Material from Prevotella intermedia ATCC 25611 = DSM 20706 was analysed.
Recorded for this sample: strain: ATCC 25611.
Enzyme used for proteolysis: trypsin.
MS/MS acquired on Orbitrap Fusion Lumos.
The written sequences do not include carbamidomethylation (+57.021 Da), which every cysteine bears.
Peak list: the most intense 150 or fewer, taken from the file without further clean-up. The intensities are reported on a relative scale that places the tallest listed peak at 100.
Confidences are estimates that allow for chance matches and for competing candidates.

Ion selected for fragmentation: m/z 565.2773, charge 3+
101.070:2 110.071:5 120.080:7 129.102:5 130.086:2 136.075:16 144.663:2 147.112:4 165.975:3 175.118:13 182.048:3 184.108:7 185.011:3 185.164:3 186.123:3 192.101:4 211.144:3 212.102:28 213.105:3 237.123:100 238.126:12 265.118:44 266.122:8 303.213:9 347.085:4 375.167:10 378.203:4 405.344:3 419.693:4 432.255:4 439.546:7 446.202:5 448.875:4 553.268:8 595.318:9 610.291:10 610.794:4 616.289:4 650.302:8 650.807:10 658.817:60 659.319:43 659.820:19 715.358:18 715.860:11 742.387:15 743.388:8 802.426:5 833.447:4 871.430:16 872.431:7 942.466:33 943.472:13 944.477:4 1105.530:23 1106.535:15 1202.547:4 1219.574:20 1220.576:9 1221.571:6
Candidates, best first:
  TYLPNYAEFYEKR	almost certain
Molecular formula: C80H112N18O23 | Monoisotopic mass: 1692.8148 Da | Cleavages seen: 11 of 12 | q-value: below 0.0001 | Observed mass: 1692.810 Da | Order taken from the database: T1-Y2
Assigned peaks: 120.08: F immonium, 136.08: Y immonium, 175.12: y1, 184.11: internal PN-CO, 211.14: internal LP, 212.10: internal PN, 213.11: internal PN isotope, 237.12: a2, 238.13: a2 isotope, 265.12: b2, 266.12: b2 isotope, 303.21: y2, 375.17: internal PNY, 378.20: b3, 432.26: y3, 439.55: y10^3, 446.20: internal PNYA, 553.27: y8^2, 595.32: y4, 610.29: y9^2, 610.79: y9^2 isotope, 650.30: y10-NH3^2, 650.81: y10-NH3^2 isotope, 658.82: y10^2, 659.32: y10^2 isotope, 659.82: y10^2 2nd isotope, 715.36: y11^2, 715.86: y11^2 isotope, 742.39: y5, 743.39: y5 isotope, 871.43: y6, 872.43: y6 isotope, 942.47: y7, 943.47: y7 isotope, 944.48: y7 2nd isotope, 1105.53: y8, 1106.54: y8 isotope, 1202.55: y9-NH3, 1219.57: y9, 1220.58: y9 isotope, 1221.57: y9 2nd isotope